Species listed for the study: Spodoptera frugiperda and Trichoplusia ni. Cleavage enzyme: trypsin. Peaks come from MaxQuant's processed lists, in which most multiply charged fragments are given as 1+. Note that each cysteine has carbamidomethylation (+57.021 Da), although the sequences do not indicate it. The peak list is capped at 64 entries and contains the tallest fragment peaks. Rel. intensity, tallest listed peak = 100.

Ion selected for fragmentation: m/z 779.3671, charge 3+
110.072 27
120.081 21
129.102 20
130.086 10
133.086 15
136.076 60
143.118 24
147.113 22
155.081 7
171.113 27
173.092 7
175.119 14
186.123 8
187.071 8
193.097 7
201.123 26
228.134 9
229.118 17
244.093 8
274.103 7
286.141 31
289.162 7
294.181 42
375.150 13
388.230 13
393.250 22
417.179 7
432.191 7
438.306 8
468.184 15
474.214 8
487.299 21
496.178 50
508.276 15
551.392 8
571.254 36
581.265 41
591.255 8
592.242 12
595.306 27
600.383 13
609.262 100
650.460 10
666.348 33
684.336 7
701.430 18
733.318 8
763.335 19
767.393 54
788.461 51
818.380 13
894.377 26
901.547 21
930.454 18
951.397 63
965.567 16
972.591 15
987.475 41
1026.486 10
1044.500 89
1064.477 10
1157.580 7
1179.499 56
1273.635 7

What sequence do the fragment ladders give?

The precursor has m/z 779.3671 and charge 3+, which gives a neutral mass of 2335.079 Da.

y series | from C-terminus | start H2O + H+ (19.018):
y1 147.113: +128.095 = K
y2 294.181: +147.068 = F
y3 393.250: +99.069 = V
y4 508.276: +115.026 = D
y5 595.306: +87.030 = S
y6 666.348: +71.042 = A
y7 767.393: +101.045 = T
y8 930.454: +163.061 = Y
y9 987.475: +57.021 = G
y10 1044.500: +57.025 = G
y11 1157.580: +113.080 = L/I
From the end of the y ladder to the whole peptide (MH+): 1178.51 = an unread stretch

b series, N-terminal end first, starting from the mass of a proton (1.007):
b2 244.093: +243.086 = a gap, perhaps D + Q, or E + N, or G + W
b4 496.178: +252.085 = a gap, perhaps D + H
b5 609.262: +113.084 = L/I
b7 763.335: +154.073 = a gap, perhaps G + P
b8 894.377: +131.042 = M
b9 951.397: +57.020 = G
b10 1064.477: +113.080 = L/I
b11 1179.499: +115.022 = D

The steps fix <gap 243.086><gap 252.085>L<gap 154.073>MGLDLGGYTASDVFK, where a mass stands for residues that they leave open. Leu and Ile weigh the same, so both are written L.

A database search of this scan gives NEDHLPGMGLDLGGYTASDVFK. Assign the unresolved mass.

243.086 = NE (calculated 243.086)
252.085 = DH (calculated 252.086)
154.073 = PG (calculated 154.074)
Total: 2335.079 Da calculated, 2335.079 Da from the precursor.

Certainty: 0.99
Peaks accounted for: 147.113 -> y1+, 294.181 -> y2+, 393.250 -> y3+, 508.276 -> y4+, 595.306 -> y5+, 666.348 -> y6+, 767.393 -> y7+, 930.454 -> y8+, 987.475 -> y9+, 1044.500 -> y10+, 1157.580 -> y11+, 244.093 -> b2+, 496.178 -> b4+, 609.262 -> b5+, 763.335 -> b7+, 894.377 -> b8+, 951.397 -> b9+, 1064.477 -> b10+, 1179.499 -> b11+, 129.102 -> y1-H2O+, 130.086 -> y1-NH3+, 1026.486 -> y10-H2O+, 591.255 -> b5-H2O+, 592.242 -> b5-NH3+, 468.184 -> a4+, 581.265 -> a5+, 143.118 -> int GL-CO, 155.081 -> int PG, 171.113 -> int GL, 173.092 -> int TA, 201.123 -> int LD-CO, 228.134 -> int LGG, 229.118 -> int LD, 274.103 -> int ASD, 286.141 -> int GLD, 375.150 -> int TASD, 417.179 -> int MGLD, 571.254 -> int PGMGLD, 110.072 -> imm(H), 120.081 -> imm(F), 136.076 -> imm(Y)